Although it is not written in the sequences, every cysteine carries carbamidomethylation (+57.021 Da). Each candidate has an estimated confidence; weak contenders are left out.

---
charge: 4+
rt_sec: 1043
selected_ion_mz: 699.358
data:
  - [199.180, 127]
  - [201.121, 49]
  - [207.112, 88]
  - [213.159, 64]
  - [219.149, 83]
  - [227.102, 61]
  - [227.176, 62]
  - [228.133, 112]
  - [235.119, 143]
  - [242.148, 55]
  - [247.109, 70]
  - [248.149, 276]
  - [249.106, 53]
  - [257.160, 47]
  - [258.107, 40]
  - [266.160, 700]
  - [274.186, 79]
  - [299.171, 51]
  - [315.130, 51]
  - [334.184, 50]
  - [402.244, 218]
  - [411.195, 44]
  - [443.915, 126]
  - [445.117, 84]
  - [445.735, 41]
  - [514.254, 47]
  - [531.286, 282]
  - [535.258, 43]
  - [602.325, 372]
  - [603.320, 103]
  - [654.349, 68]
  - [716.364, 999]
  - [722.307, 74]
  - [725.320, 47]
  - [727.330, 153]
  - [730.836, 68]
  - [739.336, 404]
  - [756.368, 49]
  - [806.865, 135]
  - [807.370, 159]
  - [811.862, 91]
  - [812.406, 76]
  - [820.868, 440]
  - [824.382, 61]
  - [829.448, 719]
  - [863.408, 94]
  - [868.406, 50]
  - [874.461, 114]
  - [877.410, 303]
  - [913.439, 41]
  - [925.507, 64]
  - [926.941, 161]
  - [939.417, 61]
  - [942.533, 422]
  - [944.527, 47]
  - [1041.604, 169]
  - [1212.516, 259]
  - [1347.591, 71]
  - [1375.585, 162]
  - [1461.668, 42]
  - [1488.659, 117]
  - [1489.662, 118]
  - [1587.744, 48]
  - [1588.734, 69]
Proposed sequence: HKPEYTPHVDTGDYIVIINAEQVR
Probability correct: 0.99
Alternatives: none
Calculated mass: 2793.4086 Da | Share of listed intensity explained: 69% | Neutral mass: 2793.403 Da
Fragment matches: 716.364 = y6, 829.448 = y7, 266.160 = b2, 820.868 = b14²⁺, 942.533 = y8, 739.336 = b13²⁺, 602.325 = y5, 877.410 = b15²⁺, 531.286 = y4, 248.149 = b2-H2O, 402.244 = y3, 1041.604 = y9, 926.941 = b16²⁺, 235.119 = internal-PH, 199.180 = internal-II-CO, 228.133 = internal-IN, 811.862 = b14-H2O²⁺, 274.186 = y2, 213.159 = internal-IV, 925.507 = y8-NH3, 227.176 = internal-II, 227.102 = internal-PE, 315.130 = internal-NAE, 299.171 = internal-INA, 868.406 = b15-H2O²⁺, 334.184 = internal-PHV, 756.368 = b6, 725.320 = internal-PEYTPH, 257.160 = y2-NH3, 258.107 = internal-EQ

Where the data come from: The digestion used trypsin. Fragmentation: HCD; instrument: Q Exactive.